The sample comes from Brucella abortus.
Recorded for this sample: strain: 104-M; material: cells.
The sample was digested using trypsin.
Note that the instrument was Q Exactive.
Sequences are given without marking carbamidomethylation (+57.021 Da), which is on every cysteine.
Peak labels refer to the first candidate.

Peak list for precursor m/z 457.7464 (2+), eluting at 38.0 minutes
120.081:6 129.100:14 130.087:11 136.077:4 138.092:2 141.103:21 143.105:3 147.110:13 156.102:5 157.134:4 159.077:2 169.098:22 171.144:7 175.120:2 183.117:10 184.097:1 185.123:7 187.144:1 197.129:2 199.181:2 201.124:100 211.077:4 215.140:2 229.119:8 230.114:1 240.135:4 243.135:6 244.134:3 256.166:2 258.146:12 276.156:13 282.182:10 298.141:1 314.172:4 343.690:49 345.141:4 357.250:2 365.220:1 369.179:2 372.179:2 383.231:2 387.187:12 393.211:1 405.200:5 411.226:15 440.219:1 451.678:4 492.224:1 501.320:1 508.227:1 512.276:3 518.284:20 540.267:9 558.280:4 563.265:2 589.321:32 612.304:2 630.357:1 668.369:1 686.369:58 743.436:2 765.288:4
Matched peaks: 276.156 is y(2) +EK; 405.200 is y(3) +E; 518.284 is y(4) +L; 589.321 is y(5) +A; 686.369 is y(6) +P; 343.690 is y(6)²⁺; 229.119 is b(2) +DL; 130.087 is y(1)-NH3; 258.146 is y(2)-H2O; 387.187 is y(3)-H2O; 668.369 is y(6)-H2O; 201.124 is a(2); 141.103 is internal PA-CO; 169.098 is internal PA; 215.140 is internal LE-CO; 243.135 is internal LE; 282.182 is internal LPA; 314.172 is internal ALE; 372.179 is internal LEE; 411.226 is internal PALE; 540.267 is internal PALEE
Putative peptide: DLPALEEK
Chance of being right: 0.99
Could also be: none in contention
Modified residues: none
Monoisotopic mass: 913.4757 Da
Mass error: +2.8 ppm
Explained intensity: 75%
Protein match: Acetyltransferase, GNAT family (BruAb1_1669, Q57BJ6)
Observed mass: 913.478 Da